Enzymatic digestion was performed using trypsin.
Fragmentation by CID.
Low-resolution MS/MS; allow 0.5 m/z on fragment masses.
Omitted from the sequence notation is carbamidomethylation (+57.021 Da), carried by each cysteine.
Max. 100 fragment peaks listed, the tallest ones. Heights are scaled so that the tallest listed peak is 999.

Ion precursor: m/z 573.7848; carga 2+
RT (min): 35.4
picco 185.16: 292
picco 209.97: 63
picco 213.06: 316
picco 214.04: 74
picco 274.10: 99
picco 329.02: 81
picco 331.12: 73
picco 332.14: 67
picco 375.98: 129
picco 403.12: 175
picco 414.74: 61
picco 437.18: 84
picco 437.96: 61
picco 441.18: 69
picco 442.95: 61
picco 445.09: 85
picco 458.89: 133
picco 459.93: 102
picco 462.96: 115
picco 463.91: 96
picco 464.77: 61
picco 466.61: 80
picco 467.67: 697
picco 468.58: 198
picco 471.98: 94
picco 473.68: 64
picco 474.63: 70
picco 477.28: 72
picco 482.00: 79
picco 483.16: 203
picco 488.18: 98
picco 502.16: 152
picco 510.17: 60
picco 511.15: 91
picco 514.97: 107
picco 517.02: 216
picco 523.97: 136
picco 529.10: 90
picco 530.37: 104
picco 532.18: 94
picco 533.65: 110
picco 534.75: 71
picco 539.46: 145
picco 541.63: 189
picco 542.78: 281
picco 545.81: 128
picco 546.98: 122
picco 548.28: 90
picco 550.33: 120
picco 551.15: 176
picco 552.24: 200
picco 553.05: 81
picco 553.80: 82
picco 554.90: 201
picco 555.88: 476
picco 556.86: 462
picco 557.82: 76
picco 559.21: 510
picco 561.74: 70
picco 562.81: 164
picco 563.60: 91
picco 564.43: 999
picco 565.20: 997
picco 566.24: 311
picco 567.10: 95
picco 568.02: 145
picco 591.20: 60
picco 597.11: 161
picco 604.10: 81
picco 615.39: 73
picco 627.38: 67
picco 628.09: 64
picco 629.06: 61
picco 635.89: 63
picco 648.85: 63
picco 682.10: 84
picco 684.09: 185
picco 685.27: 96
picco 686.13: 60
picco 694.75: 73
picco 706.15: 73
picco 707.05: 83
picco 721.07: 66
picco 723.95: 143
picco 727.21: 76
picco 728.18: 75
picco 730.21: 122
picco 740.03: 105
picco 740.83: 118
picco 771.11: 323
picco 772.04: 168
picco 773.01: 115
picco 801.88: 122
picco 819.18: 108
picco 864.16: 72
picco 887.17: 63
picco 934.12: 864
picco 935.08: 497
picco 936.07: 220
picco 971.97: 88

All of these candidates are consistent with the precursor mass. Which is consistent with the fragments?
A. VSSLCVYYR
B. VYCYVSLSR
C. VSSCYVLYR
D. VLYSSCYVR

D

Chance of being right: 0.99
Peak assignments:
| m/z | ion |
|---|---|
| 213.06 | b2 |
| 274.10 | y2 |
| 375.98 | b3 |
| 437.18 | y3 |
| 445.09 | b4-H2O |
| 462.96 | b4 |
| 467.67 | y7(2+) |
| 532.18 | b5-H2O |
| 564.43 | parent-H2O(2+) |
| 597.11 | y4 |
| 684.09 | y5 |
| 685.27 | y5 iso1 |
| 771.11 | y6 |
| 772.04 | y6 iso1 |
| 934.12 | y7 |
| 935.08 | y7 iso1 |